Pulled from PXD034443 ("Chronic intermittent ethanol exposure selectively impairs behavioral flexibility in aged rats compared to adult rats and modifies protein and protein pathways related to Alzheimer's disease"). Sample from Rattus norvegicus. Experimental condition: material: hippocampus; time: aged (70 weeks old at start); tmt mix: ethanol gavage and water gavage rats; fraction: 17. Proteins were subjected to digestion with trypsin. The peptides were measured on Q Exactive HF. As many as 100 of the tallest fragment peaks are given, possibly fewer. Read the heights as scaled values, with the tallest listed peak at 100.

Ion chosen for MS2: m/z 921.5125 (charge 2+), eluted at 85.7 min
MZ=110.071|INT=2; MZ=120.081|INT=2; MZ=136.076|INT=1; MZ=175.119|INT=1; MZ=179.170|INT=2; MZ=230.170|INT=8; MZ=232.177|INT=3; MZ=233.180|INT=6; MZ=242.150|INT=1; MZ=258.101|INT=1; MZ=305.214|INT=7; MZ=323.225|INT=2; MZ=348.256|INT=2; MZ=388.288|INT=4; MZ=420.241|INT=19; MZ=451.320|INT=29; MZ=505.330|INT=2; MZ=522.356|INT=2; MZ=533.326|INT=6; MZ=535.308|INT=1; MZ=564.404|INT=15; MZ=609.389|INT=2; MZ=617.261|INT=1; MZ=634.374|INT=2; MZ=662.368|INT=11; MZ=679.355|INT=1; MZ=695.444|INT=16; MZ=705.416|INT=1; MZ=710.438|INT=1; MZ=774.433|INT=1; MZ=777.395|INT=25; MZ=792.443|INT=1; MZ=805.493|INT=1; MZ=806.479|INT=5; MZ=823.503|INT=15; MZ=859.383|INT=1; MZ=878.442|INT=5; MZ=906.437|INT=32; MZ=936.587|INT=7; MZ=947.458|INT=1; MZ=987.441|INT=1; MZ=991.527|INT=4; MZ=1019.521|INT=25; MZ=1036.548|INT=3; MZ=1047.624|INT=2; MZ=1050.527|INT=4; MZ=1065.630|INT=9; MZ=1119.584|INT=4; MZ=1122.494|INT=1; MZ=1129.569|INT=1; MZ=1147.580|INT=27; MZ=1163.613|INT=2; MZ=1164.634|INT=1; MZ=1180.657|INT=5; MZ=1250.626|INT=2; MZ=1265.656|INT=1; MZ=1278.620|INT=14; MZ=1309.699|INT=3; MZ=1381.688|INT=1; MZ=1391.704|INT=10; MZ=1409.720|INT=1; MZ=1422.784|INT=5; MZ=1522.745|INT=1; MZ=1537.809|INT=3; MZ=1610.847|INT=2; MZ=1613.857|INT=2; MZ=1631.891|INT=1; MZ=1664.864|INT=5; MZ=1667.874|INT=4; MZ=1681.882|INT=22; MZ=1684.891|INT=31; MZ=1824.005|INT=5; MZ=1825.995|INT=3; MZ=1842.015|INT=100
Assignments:
mz,ion
451.320,y1 +K[TMTpro]
564.404,y2 +L
695.444,y3 +M
823.503,y4 +Q
936.587,y5 +I
1065.630,y6 +E
1180.657,y7 +D
1309.699,y8 +E
1422.784,y9 +L
420.241,b1 +[TMTpro]-D
533.326,b2 +L
662.368,b3 +E
777.395,b4 +D
906.437,b5 +E
1019.521,b6 +I
1147.580,b7 +Q
1278.620,b8 +M
1391.704,b9 +L
805.493,y4-H2O
806.479,y4-NH3
1047.624,y6-H2O
1129.569,b7-H2O
505.330,a2
634.374,a3
878.442,a5
991.527,a6
1119.584,a7
1250.626,a8
1842.015,precursor
242.150,IQ internal
305.214,cleaved tag
ID: [TMTpro]-DLEDEIQMLK[TMTpro] (prob. 0.99)
PTMs: a TMTpro tag on the N-terminus and a TMTpro tag on K10
Formula: C68[13C]14H138N14[15N]4O26S
Mass error: +0.2 ppm
Intensity explained: 74%
Bond coverage: 9 of 9
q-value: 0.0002
Order not shown by the fragments: none